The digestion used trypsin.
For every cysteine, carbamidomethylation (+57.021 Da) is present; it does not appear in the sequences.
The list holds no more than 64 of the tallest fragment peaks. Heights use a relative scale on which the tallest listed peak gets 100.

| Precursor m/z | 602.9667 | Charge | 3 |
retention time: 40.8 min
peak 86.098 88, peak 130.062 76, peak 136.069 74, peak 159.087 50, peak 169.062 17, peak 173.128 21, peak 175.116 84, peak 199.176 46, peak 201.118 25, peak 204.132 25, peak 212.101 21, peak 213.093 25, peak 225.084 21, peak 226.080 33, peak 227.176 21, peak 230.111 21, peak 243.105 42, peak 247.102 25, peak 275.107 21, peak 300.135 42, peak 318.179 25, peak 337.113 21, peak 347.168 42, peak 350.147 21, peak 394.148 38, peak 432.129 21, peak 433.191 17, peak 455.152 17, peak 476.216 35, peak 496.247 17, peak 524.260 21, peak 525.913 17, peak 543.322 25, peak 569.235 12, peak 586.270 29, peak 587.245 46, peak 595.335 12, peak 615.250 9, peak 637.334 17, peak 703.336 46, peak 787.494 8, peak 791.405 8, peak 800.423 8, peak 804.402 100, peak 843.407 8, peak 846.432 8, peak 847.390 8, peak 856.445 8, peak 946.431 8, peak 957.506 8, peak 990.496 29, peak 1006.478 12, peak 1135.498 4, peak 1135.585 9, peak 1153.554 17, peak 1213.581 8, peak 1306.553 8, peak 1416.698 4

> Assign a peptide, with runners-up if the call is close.
LIGQNQYWTVQEGDR - 99%

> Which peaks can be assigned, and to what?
{"86.098": "imm L/I", "175.116": "y1", "199.176": "a2", "227.176": "b2", "243.105": "internal QN", "300.135": "internal GQN", "347.168": "y3", "350.147": "internal YW", "476.216": "y4", "586.270": "y5-H2O", "587.245": "y5-NH3", "637.334": "b6-NH3", "703.336": "y6", "800.423": "b7-NH3", "804.402": "y7", "847.390": "y14^2", "990.496": "y8", "1135.498": "y9-H2O", "1153.554": "y9"}

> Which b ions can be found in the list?
b2.

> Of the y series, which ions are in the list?
y1, y3, y4, y6, y7, y8, y9 and y14.

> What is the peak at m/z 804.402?
The peak at m/z 804.402 is assigned to y7, which represents the last 7 residues (TVQEGDR), charge 1+.

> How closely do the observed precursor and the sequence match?
The m/z calculates to 602.9638, so the error is +4.8 ppm.